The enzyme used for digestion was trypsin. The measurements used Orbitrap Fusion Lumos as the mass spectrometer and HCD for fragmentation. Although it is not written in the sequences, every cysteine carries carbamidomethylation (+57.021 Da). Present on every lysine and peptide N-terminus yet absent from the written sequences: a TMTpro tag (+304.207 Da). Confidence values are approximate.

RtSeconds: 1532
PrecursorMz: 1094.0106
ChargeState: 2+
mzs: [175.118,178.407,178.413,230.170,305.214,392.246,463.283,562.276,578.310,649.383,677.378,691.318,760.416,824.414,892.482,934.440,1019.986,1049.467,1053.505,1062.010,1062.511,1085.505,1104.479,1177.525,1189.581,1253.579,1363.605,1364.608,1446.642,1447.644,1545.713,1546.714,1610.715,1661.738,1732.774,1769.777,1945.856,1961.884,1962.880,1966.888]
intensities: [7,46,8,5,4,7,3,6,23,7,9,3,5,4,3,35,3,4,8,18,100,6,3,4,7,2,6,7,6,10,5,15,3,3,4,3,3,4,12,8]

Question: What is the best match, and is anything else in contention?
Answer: SADVM[Oxidation]WQDGSVECNIR
Confidence in the match: high, 99%

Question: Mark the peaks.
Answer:
175.118	y1
305.214	cleaved tag
392.246	b1
463.283	b2
562.276	y4
578.310	b3
649.383	a4
677.378	b4
691.318	y5
760.416	b5-CH4SO
824.414	b5
934.440	y8
1049.467	y9
1062.010	parent-CH4SO++
1085.505	parent-NH3++
1177.525	y10
1189.581	b8-CH4SO
1253.579	b8
1363.605	y11
1364.608	y11 M+1
1446.642	y12-CH4SO
1545.713	y13-CH4SO

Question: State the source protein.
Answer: (E3-independent) E2 ubiquitin-conjugating enzyme (UBE2O, Q9C0C9), residues 554 to 569.

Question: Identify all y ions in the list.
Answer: y1, y4, y5, y8, y9, y10 and y11.

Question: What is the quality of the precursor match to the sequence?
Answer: The expected m/z is 1094.0101, making the error +0.4 ppm.

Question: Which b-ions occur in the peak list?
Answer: b1, b2, b3, b4, b5 and b8.